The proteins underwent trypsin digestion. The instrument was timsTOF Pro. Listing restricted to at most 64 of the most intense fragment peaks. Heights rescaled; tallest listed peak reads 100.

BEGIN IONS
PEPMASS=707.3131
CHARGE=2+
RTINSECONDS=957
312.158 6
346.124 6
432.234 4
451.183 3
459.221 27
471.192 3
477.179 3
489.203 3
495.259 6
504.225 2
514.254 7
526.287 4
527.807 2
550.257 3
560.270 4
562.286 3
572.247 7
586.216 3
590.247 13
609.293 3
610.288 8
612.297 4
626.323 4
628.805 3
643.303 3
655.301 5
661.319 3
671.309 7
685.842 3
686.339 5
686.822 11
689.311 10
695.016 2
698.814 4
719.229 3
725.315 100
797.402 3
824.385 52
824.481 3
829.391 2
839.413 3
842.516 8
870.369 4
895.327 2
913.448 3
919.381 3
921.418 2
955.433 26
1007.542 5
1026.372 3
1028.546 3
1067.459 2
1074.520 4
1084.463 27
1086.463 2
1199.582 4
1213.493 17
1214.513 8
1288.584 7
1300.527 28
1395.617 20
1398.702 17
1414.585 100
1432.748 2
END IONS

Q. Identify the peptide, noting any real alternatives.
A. {"LSEEMVN(+0.98)DGYQK": "confident, 99%"}

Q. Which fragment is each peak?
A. y4 = 495.259 | y5 = 610.288 | y6 = 725.315 | y7 = 824.385 | y8 = 955.433 | y9 = 1084.463 | y10 = 1213.493 | y11 = 1300.527 | b5 = 590.247 | b6 = 689.311 | b8 = 919.381 | y9-NH3 = 1067.459 | b3-H2O = 312.158 | b5-H2O = 572.247 | b6-H2O = 671.309 | prec-NH3^2 = 698.814 | int. SEE = 346.124 | int. EEMV = 489.203

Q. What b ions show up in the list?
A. b5, b6 and b8.

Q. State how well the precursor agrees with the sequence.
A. Against the calculated m/z of 707.3138, the error is -0.9 ppm.